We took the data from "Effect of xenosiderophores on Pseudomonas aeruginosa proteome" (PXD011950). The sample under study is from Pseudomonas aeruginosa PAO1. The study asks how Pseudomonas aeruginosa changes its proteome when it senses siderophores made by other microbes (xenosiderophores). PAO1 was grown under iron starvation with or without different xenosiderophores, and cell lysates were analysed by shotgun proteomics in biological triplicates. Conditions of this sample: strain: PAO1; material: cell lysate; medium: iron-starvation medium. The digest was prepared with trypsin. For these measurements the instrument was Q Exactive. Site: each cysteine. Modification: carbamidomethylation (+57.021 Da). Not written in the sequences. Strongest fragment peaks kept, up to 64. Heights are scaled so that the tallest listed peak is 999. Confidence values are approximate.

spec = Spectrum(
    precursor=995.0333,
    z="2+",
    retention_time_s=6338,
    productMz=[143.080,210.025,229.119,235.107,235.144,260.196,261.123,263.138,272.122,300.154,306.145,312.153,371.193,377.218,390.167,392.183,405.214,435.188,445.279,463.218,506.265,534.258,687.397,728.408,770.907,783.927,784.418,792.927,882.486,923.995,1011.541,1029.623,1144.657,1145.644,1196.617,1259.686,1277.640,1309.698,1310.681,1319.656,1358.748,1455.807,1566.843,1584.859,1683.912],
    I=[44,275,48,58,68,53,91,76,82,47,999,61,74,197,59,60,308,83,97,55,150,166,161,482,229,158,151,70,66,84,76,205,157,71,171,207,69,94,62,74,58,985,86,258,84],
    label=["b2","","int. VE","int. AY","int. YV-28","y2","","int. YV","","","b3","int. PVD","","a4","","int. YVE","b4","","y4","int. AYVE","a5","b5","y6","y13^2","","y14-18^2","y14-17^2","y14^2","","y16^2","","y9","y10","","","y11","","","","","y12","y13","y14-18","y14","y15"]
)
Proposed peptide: AAYVEPVDDKTLLENAIK
ID confidence: confident
PTMs: none
Elemental formula: C89H145N21O30
Calculated monoisotopic mass: 1988.0466 Da
Precursor mass error: +2.7 ppm
Cleavages seen: 11 of 17
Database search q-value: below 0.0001
Source protein: Probable carboxyl-terminal protease (PA5134, Q9HU50)
Taxon: Pseudomonas aeruginosa